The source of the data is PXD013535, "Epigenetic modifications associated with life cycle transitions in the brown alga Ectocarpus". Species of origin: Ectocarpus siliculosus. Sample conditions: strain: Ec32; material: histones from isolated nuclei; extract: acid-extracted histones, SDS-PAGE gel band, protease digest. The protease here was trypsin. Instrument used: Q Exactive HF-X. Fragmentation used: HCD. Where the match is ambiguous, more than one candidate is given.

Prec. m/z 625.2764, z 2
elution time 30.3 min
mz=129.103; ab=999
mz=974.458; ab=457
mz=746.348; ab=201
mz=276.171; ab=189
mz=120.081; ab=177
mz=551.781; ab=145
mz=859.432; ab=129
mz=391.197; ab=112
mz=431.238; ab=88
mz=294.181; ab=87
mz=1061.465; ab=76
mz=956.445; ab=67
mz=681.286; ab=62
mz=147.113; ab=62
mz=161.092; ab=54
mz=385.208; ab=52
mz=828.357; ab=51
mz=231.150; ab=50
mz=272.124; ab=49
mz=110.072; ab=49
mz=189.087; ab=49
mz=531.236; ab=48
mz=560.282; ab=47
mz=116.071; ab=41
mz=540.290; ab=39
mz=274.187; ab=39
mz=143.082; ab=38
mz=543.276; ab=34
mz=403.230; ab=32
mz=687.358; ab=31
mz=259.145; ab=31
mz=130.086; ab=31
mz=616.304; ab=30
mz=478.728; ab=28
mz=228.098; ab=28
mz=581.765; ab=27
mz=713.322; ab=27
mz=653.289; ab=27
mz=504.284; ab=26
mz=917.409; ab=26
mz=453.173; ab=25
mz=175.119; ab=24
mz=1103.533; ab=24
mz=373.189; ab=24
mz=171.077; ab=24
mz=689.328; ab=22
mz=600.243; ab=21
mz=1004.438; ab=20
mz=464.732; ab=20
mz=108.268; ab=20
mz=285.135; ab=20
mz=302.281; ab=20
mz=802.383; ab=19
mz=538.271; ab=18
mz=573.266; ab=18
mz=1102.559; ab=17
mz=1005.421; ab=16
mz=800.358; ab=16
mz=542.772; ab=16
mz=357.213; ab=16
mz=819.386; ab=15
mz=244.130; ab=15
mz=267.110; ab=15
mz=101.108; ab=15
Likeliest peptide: STGSDDFHEVR (confidence 0.99)
PTMs: none | Molecular formula: C51H76N16O21 | Calculated monoisotopic mass: 1248.5371 Da | Intensity explained: 18% | Bonds covered: 10 of 10 | Source protein: Mannuronan C-5-epimerase 4 (MEP4, D8LC73) | Residues: 523-533 | Specificity: one end was not made by the enzyme | Residues whose order the peaks leave open: none
Explained peaks: {"imm F": 120.081, "y9": 1061.465, "a2": 161.092, "imm H": 110.072, "b2": 189.087, "y9^2": 531.236, "y4": 540.290, "y2": 274.187, "y3": 403.230, "y5": 687.358, "b3-H2O": 228.098, "y10^2": 581.765, "y7": 917.409, "y1": 175.119, "b2-H2O": 171.077, "y8": 1004.438, "y6": 802.383}